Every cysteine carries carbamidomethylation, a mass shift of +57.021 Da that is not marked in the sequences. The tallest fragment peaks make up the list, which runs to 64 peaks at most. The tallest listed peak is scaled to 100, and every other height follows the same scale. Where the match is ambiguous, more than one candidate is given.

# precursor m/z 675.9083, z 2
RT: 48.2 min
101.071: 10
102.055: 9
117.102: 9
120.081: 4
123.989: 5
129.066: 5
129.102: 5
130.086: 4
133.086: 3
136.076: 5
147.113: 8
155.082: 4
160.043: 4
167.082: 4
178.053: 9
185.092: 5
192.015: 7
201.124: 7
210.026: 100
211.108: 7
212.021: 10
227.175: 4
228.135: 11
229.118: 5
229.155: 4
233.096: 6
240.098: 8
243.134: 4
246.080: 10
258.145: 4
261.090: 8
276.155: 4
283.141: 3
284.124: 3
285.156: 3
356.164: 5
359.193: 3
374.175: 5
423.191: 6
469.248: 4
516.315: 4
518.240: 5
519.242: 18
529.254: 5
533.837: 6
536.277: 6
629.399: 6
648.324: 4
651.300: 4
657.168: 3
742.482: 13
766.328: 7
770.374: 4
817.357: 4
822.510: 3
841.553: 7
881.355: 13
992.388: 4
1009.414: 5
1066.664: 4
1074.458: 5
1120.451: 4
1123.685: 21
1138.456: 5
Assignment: VQGPQVLLQQLK
Confidence: near certain
Monoisotopic mass: 1349.8031 Da | Error: -0.8 ppm | Intensity explained: 22% | Bonds covered: 7 of 11 | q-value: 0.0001 | Taxon: Synechocystis sp.
Fragment matches:
101.071: 10 [Imm-Q]
102.055: 9 [unassigned]
117.102: 9 [unassigned]
120.081: 4 [unassigned]
123.989: 5 [unassigned]
129.066: 5 [unassigned]
129.102: 5 [y1-H2O]
130.086: 4 [y1-NH3]
133.086: 3 [unassigned]
136.076: 5 [unassigned]
147.113: 8 [y1]
155.082: 4 [unassigned]
160.043: 4 [unassigned]
167.082: 4 [unassigned]
178.053: 9 [unassigned]
185.092: 5 [unassigned]
192.015: 7 [unassigned]
201.124: 7 [unassigned]
210.026: 100 [unassigned]
211.108: 7 [b2-NH3]
212.021: 10 [unassigned]
227.175: 4 [unassigned]
228.135: 11 [b2]
229.118: 5 [unassigned]
229.155: 4 [unassigned]
233.096: 6 [unassigned]
240.098: 8 [unassigned]
243.134: 4 [unassigned]
246.080: 10 [unassigned]
258.145: 4 [unassigned]
261.090: 8 [unassigned]
276.155: 4 [unassigned]
283.141: 3 [unassigned]
284.124: 3 [unassigned]
285.156: 3 [b3]
356.164: 5 [unassigned]
359.193: 3 [unassigned]
374.175: 5 [unassigned]
423.191: 6 [unassigned]
469.248: 4 [unassigned]
516.315: 4 [y4]
518.240: 5 [unassigned]
519.242: 18 [unassigned]
529.254: 5 [unassigned]
533.837: 6 [y9(2+)]
536.277: 6 [unassigned]
629.399: 6 [y5]
648.324: 4 [unassigned]
651.300: 4 [unassigned]
657.168: 3 [unassigned]
742.482: 13 [y6]
766.328: 7 [unassigned]
770.374: 4 [unassigned]
817.357: 4 [unassigned]
822.510: 3 [unassigned]
841.553: 7 [y7]
881.355: 13 [unassigned]
992.388: 4 [unassigned]
1009.414: 5 [unassigned]
1066.664: 4 [y9]
1074.458: 5 [unassigned]
1120.451: 4 [unassigned]
1123.685: 21 [y10]
1138.456: 5 [unassigned]

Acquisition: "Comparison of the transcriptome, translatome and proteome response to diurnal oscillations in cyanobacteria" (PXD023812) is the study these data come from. This one is from Synechocystis sp. PCC 6803 substr. GT-I. Bead-beating lysis in 8 M urea/TEAB, DTT/CAA reduction-alkylation, Lys-C then trypsin digestion, C18 Sep-Pak cleanup; nanoLC on 50 cm C18 column, 90 min gradient, Q Exactive HF data-dependent Top 8 acquisition. Sample details: strain: PCC 6803 substrain GT-I; material: cells; medium: BG-11; setting: turbidostat photobioreactor, artificial day-night light regime, 7% CO2. Peptides were produced with trypsin as the protease. Acquisition: HCD on Q Exactive HF.